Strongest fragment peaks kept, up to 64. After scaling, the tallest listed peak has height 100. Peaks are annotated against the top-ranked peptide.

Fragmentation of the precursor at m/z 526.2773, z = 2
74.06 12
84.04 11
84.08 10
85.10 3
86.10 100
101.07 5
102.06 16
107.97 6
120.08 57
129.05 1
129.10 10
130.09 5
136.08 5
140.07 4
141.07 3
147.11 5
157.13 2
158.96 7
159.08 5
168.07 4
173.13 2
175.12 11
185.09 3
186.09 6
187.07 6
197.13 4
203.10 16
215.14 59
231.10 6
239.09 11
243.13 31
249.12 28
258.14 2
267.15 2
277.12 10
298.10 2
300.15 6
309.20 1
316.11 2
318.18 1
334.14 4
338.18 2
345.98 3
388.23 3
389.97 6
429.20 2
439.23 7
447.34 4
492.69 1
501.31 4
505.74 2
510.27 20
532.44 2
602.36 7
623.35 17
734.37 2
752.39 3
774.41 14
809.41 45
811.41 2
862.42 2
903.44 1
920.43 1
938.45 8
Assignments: y1 175.12 | y2 338.18 | y3 439.23 | y4 510.27 | y5 623.35 | y6 752.39 | y7 809.41 | y8 938.45 | b2 243.13 | b3 300.15 | b4 429.20 | a2 215.14 | EG-CO internal 159.08 | EG internal 187.07 | EGE-H2O internal 298.10 | EGE internal 316.11 | imm(T) 74.06 | imm(E-H2O) 84.04 | imm(L/I) 86.10 | imm(E) 102.06 | imm(Y) 136.08
Best candidate: LEGEIATYR - 90%
Modifications: none | Order not shown by the fragments: none

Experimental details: Protease for the digest: trypsin. Spectra were recorded on Q Exactive using HCD fragmentation.